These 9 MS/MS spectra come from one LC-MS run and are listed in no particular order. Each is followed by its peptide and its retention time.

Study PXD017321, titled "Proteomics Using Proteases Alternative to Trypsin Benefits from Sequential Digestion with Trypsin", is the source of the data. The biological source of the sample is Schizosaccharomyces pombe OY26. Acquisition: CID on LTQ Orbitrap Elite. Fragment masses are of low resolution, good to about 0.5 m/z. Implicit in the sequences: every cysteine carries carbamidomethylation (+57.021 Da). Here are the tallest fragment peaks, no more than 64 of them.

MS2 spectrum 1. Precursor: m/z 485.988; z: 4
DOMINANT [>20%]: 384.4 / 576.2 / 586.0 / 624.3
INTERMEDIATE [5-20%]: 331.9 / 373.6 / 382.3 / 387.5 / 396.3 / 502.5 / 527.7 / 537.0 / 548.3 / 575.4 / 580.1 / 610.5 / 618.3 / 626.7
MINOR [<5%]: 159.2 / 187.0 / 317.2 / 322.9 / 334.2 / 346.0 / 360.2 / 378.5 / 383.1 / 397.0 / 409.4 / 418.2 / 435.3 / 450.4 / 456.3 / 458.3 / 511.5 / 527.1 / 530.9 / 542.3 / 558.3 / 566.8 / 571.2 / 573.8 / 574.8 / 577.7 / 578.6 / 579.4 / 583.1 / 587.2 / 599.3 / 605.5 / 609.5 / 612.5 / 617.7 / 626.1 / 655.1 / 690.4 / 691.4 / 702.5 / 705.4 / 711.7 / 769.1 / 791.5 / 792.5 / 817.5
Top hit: ADLRAYTPGYKFSHWE
Estimated confidence: 99%
Labelled peaks:
187.0,b2
334.2,y2
384.4,y9 3+
387.5,b7-H2O 2+
396.3,b7 2+
576.2,y9 2+
580.1,y14-NH3 3+ or y14-H2O 3+
586.0,y14 3+
624.3,y15 3+
626.7,y10 2+
690.4,b6
691.4,b6 isotope
791.5,b7
792.5,b7 isotope
RT: 78.2 min

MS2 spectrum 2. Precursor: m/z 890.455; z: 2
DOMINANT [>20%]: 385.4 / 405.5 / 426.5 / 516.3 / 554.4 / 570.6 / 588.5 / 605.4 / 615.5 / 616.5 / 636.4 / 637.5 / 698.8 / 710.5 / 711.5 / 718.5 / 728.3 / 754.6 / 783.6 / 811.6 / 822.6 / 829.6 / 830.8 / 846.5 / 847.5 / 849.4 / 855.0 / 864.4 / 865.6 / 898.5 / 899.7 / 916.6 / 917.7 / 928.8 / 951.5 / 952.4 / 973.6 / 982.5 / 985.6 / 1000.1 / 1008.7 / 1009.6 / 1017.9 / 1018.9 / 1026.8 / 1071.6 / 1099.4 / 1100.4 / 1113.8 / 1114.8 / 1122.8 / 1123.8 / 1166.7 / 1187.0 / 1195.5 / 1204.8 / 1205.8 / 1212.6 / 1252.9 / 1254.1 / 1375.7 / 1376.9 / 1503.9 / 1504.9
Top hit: (ac)-SSSVLVLTSPGFASKEE
Estimated confidence: 99%
Labelled peaks:
385.4,b4-H2O
516.3,b5
615.5,b6
710.5,y6
711.5,y6 isotope
811.6,b8-H2O
829.6,b8
864.4,y8
916.6,b9
917.7,b9 isotope
951.5,y9
1503.9,b15
1504.9,b15 isotope
RT: 113.3 min

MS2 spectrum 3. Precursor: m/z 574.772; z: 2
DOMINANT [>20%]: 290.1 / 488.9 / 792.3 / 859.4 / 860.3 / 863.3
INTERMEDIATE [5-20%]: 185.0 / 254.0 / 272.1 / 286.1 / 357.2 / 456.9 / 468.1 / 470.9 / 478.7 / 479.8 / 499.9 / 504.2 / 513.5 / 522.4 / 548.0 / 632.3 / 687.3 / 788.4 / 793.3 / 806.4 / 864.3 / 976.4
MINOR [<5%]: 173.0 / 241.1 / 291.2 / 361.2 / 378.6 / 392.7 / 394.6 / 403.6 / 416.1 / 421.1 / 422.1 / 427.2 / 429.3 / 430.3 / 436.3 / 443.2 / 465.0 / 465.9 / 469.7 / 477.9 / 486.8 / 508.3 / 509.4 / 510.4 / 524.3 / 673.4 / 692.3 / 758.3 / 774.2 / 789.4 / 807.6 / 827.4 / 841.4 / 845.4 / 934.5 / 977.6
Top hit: TALACRDAPSS
Estimated confidence: 99%
Labelled peaks:
173.0,b2
272.1,y3-H2O
286.1,b3
290.1,y3
357.2,b4
361.2,y4
478.7,b9 2+
479.8,y9-H2O 2+
488.9,y9 2+
522.4,b10 2+
632.3,y6
673.4,b6
774.2,y7-H2O
788.4,b7
789.4,b7 isotope
792.3,y7
793.3,y7 isotope
841.4,b8-H2O
845.4,y8-H2O
859.4,b8
860.3,b8 isotope
863.3,y8
864.3,y8 isotope
976.4,y9
977.6,y9 isotope
RT: 43.0 min

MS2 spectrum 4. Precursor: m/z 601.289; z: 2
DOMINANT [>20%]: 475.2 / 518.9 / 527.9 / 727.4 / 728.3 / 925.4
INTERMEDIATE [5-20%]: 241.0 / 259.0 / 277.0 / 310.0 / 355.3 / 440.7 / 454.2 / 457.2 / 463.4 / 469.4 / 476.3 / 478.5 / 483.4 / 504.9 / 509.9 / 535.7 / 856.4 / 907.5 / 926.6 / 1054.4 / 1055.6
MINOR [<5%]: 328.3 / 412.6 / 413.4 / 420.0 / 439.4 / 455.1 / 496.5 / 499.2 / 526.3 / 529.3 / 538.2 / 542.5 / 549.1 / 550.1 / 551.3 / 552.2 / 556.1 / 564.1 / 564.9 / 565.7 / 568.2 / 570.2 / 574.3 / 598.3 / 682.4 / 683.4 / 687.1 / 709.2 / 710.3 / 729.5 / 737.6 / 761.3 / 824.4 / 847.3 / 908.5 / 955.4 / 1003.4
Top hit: VVRGADEPTEE
Estimated confidence: 99%
Labelled peaks:
277.0,y2
355.3,b3
454.2,b9-H2O 2+
457.2,y4-H2O
463.4,b9 2+
475.2,y4
476.3,y4 isotope
483.4,b5
518.9,b10-H2O 2+
527.9,b10 2+
598.3,b6
727.4,b7
728.3,b7 isotope
824.4,b8
847.3,y8
907.5,b9-H2O
925.4,b9
926.6,b9 isotope
1003.4,y9
1054.4,b10
1055.6,b10 isotope
RT: 40.8 min

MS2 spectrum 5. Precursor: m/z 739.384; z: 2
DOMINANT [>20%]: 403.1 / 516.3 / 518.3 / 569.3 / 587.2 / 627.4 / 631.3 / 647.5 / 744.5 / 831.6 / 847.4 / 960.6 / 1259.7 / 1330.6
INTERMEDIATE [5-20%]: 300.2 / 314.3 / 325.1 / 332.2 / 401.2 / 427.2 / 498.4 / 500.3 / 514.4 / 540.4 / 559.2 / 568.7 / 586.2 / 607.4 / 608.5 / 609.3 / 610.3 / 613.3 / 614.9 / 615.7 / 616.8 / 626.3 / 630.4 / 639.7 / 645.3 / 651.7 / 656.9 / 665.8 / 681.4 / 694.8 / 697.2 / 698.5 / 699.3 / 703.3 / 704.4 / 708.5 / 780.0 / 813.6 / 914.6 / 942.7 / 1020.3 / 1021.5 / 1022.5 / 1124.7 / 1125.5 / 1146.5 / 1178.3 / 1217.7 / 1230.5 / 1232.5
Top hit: LVSSMLLSEWLAE
Estimated confidence: 99%
Labelled peaks:
300.2,b3
314.3,y3-H2O
332.2,y3
500.3,b5-H2O or y4-H2O
518.3,y4 or b5
613.3,b6-H2O
631.3,b6
647.5,y5
744.5,b7
813.6,b8-H2O
831.6,b8
847.4,y7
960.6,y8
1146.5,b10
1259.7,b11
1330.6,b12
RT: 131.9 min

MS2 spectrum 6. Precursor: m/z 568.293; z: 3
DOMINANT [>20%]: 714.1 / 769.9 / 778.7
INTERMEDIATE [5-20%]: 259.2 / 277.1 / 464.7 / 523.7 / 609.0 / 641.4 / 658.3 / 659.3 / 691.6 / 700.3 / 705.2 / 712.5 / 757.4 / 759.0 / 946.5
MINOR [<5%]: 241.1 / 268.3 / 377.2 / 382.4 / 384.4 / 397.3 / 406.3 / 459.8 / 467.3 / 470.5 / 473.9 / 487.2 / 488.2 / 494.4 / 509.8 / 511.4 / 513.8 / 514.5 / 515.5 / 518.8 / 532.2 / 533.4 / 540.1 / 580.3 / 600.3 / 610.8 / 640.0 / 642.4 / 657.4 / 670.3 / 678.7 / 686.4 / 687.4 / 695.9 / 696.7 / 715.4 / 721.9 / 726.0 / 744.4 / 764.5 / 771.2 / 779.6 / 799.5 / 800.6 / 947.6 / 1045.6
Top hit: ADAAKALASFVNGPIEE
Estimated confidence: 99%
Labelled peaks:
259.2,y2-H2O
277.1,y2
473.9,b10 2+
487.2,y4
523.7,b11 2+
580.3,b12 2+
609.0,b13 2+
641.4,b7
642.4,b7 isotope
657.4,b14 2+
658.3,y6
659.3,y6 isotope
705.2,b15-H2O 2+
712.5,b8
714.1,b15 2+
757.4,y7
759.0,y15 2+
769.9,b16-NH3 2+ or b16-H2O 2+
778.7,b16 2+
799.5,b9
800.6,b9 isotope
946.5,b10
947.6,b10 isotope
1045.6,b11
RT: 103.6 min

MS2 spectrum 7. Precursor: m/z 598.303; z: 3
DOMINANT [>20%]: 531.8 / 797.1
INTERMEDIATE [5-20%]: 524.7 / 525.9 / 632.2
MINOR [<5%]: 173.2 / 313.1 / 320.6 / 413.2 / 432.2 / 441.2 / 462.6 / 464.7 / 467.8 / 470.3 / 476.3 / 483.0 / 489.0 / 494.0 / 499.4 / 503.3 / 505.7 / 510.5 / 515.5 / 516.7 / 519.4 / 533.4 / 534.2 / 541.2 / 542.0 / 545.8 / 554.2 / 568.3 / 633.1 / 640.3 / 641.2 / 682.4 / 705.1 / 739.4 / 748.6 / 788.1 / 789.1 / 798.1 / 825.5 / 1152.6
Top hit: SIPSKQPTEGQHARQE
Estimated confidence: 99%
Labelled peaks:
470.3,y12 3+
503.3,y4
531.8,y14 3+
632.2,y11-H2O 2+ or y11-NH3 2+
640.3,y5
705.1,y12 2+
748.6,y13 2+
797.1,y14 2+
RT: 33.0 min

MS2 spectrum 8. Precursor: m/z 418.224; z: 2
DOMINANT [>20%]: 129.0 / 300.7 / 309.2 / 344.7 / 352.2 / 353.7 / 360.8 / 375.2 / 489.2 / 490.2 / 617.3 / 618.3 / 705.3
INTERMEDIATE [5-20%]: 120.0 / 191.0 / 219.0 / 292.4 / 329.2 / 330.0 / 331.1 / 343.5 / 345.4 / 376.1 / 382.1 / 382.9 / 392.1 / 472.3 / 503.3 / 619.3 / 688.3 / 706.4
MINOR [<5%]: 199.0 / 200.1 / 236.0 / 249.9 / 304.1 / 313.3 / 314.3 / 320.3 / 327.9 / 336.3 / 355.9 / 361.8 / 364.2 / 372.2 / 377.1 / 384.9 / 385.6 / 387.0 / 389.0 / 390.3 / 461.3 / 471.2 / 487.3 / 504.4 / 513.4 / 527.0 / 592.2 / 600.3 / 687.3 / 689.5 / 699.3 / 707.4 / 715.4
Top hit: FAKNARE
Estimated confidence: 99%
Labelled peaks:
191.0,a2
219.0,b2
304.1,y2
309.2,y5 2+
329.2,b3-H2O
344.7,y6 2+ or b6 2+
375.2,y3
376.1,y3 isotope
461.3,b4
471.2,y4-H2O
489.2,y4
490.2,y4 isotope
617.3,y5
618.3,y5 isotope
688.3,y6 or b6
RT: 26.3 min

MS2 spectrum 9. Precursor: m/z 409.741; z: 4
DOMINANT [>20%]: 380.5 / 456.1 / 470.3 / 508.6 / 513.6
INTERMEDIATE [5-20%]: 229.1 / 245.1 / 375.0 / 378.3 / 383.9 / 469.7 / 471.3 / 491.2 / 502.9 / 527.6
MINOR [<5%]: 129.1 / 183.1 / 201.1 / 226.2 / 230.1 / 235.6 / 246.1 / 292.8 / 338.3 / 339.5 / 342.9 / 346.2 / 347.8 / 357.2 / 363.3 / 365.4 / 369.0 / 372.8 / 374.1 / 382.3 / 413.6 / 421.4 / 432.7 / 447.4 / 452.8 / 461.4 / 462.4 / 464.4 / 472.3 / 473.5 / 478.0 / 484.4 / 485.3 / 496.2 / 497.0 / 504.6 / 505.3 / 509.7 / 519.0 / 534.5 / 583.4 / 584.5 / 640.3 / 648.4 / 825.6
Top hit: IDINQKKNVLPKPE
Estimated confidence: 99%
Labelled peaks:
201.1,a2
229.1,b2
235.6,y4 2+
245.1,y2
383.9,b10-H2O 3+ or b10-NH3 3+
456.1,b4
470.3,y4
471.3,y4 isotope
478.0,b8 2+
508.6,y13 3+
527.6,b9 2+
583.4,y5
RT: 55.1 min